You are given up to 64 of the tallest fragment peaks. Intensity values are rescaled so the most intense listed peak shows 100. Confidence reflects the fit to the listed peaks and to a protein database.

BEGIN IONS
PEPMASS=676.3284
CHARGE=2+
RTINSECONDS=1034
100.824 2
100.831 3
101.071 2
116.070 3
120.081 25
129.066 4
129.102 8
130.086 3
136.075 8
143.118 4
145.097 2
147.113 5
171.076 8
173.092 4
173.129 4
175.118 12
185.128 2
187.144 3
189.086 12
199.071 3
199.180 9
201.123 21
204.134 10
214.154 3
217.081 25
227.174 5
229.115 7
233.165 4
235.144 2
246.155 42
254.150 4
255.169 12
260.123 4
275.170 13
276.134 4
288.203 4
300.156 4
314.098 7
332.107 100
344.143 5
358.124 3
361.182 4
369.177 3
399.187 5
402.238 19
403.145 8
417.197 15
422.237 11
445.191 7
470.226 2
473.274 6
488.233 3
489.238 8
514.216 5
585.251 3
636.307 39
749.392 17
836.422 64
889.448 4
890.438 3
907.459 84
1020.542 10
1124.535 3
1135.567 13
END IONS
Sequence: TDDIASIFQDAR
Confidence in the match: high
Runners-up: none found
Precursor error: +0.5 ppm | Protein: Protein SEY1 homolog (DDB_0206311, Q54W90) | Taxon: Dictyostelium discoideum | Measured neutral mass: 1350.642 Da
Fragment annotation:
  332.107 b3
  907.459 y8
  836.422 y7
  246.155 y2
  636.307 y5
  217.081 b2
  120.081 F immonium
  201.123 internal SI
  749.392 y6
  417.197 a4
  1135.567 y10
  189.086 a2
  175.118 y1
  1020.542 y9
  489.238 y4
  229.115 internal DI
  314.098 b3-H2O
  445.191 b4
  344.143 internal DDI
  361.182 y3
  889.448 y8-H2O
  276.134 internal FQ
  300.156 internal DIA
  173.129 internal SI-CO
  585.251 b6-H2O
  199.071 b2-H2O
  890.438 y8-NH3
  101.071 Q immonium
  185.128 internal IA

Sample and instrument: The study's record names Dictyostelium discoideum and Salmonella enterica subsp. enterica serovar Typhimurium str. 14028S. The protein sample was treated with trypsin for digestion. Instrument: Q Exactive; fragmentation: HCD.